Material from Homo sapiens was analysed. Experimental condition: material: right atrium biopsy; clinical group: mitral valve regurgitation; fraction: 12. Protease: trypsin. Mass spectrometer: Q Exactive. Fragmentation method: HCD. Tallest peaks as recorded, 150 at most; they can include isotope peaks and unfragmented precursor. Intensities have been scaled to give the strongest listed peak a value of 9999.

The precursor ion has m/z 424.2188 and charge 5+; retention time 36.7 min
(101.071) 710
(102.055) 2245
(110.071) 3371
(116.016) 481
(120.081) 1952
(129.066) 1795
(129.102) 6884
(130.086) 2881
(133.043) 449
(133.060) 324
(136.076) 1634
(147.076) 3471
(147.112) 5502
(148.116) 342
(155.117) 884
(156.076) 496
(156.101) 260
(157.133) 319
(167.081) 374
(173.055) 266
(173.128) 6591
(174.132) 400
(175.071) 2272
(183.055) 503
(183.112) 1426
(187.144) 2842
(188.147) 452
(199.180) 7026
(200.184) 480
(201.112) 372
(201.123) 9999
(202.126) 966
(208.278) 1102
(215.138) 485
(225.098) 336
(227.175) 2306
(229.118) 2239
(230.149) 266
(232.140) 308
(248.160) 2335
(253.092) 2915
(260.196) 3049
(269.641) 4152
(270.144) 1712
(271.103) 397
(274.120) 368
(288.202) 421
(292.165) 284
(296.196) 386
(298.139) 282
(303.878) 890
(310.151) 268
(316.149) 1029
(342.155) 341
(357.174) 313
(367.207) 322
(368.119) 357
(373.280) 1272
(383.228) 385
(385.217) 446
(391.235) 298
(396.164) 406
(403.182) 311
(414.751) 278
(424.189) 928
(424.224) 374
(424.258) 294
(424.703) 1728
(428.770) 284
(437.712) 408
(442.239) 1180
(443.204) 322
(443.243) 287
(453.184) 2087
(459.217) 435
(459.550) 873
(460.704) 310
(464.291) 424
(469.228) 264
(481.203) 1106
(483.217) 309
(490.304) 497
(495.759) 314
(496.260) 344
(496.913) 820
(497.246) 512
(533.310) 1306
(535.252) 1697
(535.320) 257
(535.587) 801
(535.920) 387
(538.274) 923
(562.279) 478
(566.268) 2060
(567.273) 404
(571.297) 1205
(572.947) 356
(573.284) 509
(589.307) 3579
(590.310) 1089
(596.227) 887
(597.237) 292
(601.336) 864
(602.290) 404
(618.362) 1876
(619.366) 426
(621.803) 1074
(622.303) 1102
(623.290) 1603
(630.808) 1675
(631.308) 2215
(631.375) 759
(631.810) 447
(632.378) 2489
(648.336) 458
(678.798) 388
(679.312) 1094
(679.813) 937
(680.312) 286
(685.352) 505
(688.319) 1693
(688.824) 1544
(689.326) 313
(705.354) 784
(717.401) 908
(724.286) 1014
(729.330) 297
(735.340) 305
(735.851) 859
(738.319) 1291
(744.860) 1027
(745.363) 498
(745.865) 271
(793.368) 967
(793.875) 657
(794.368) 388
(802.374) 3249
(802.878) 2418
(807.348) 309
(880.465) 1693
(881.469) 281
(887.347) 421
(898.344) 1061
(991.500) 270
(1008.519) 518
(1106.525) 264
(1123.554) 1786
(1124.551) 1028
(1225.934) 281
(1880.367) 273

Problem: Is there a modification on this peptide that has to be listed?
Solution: Yes. Modification list: deamidation on N10.

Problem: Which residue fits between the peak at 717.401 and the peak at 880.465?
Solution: A residue mass of 163.063, that of tyrosine (Y), matches the observed gap of 163.064.

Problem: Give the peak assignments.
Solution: 147.11 -> y1, 248.16 -> y2, 385.22 -> y3, 442.24 -> y4, 589.31 -> y5, 717.40 -> y6, 880.47 -> y7, 1008.52 -> y8, 1123.55 -> y9, 562.28 -> y9^2+, 630.81 -> y10^2+, 688.32 -> y11^2+, 459.22 -> y11^3+, 744.86 -> y12^2+, 496.91 -> y12^3+, 802.37 -> y13^2+, 535.25 -> y13^3+, 572.95 -> y14^3+, 227.18 -> b2, 129.10 -> y1-H2O, 130.09 -> y1-NH3, 230.15 -> y2-H2O, 367.21 -> y3-H2O, 571.30 -> y5-H2O, 991.50 -> y8-NH3, 495.76 -> y8-H2O^2+, 1106.53 -> y9-NH3, 621.80 -> y10-H2O^2+, 679.31 -> y11-H2O^2+, 735.85 -> y12-H2O^2+, 793.37 -> y13-H2O^2+, 296.20 -> b3-H2O, 383.23 -> b4-H2O, 199.18 -> a2, 298.14 -> internal SLD-H2O, 316.15 -> internal SLD, 342.16 -> internal FGH, 368.12 -> internal DHN(deam), 403.18 -> internal SSLD, 443.20 -> internal FGHT, 481.20 -> internal DIDH, 101.07 -> Q immonium, 110.07 -> H immonium, 120.08 -> F immonium, 136.08 -> Y immonium, 148.12 -> y1 M+1, 200.18 -> a2 M+1, 443.24 -> y4 M+1, 496.26 -> y8-H2O^2+ M+1, 497.25 -> y12^3+ M+1, 535.59 -> y13^3+ M+1, 535.92 -> y13^3+ M+2, 573.28 -> y14^3+ M+1, 590.31 -> y5 M+1, 622.30 -> y10-H2O^2+ M+1, 631.31 -> y10^2+ M+1, 631.81 -> y10^2+ M+2, 679.81 -> y11-H2O^2+ M+1, 680.31 -> y11-H2O^2+ M+2, 688.82 -> y11^2+ M+1, 689.33 -> y11^2+ M+2, 745.36 -> y12^2+ M+1, 745.87 -> y12^2+ M+2, 793.88 -> y13-H2O^2+ M+1, 802.88 -> y13^2+ M+1, 881.47 -> y7 M+1, 1124.55 -> y9 M+1

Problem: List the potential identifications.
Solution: LLSSLDIDHN(deam)QYKFGHTK (95%); LLSSLDIDHNQ(deam)YKFGHTK (5%)
These differ only in where the modification sits.

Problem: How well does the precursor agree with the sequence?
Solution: Calc. m/z 424.2191, error -0.6 ppm.

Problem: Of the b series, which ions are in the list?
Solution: b2.

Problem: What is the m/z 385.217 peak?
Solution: Ion: y3. m/z: 385.217. Corresponds to the last 3 residues (HTK), charge 1+.

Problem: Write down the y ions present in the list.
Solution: y1, y2, y3, y4, y5, y6, y7, y8, y9, y10, y11, y12, y13 and y14.